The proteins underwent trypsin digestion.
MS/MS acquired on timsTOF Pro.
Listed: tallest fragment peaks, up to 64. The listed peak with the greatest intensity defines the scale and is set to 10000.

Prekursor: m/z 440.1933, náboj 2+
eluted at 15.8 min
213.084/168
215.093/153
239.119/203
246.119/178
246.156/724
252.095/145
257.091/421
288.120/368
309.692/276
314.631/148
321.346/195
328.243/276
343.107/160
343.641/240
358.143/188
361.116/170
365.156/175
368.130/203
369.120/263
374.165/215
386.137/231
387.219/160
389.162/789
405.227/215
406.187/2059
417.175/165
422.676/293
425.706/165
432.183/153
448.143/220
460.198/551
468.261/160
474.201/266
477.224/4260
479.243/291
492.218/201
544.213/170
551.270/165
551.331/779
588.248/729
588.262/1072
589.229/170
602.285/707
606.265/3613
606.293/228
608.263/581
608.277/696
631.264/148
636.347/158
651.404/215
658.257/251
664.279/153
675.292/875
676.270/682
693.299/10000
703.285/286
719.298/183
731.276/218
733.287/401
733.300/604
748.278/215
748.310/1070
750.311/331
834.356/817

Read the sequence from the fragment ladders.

The neutral mass of the precursor (m/z 440.1933, 2+) is 878.372 Da.

Take water plus a proton (19.018) as the start and read the y series from the C-terminus:
y2 246.156: +227.138 = a gap that may be A + R, or L/I + N, or Q + V (this step gives no order)
y3 406.187: +160.031 = C(+57.02)
y4 477.224: +71.037 = A
y5 606.265: +129.041 = E
y6 693.299: +87.034 = S
Final y -> MH+: 186.08 = W

The steps fix WSEAC(+57.02){227.138}, where a mass stands for residues that they leave open.

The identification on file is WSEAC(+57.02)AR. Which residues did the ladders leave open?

The gap of 227.138 is AR, calculated 227.138.
Whole peptide: calculated 878.370 Da, measured 878.372.

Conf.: firm, 99%
Assignments: 693.30: y6 | 477.22: y4 | 606.27: y5 | 406.19: y3 | 588.26: y5-H2O | 675.29: y6-H2O | 389.16: y3-NH3 | 246.16: y2 | 676.27: y6-NH3 | 460.20: y4-NH3 | 288.12: int(SEA) | 474.20: b4 | 239.12: y4++ | 361.12: int(EAC(+57.02)) | 343.11: int(EAC(+57.02)-H2O)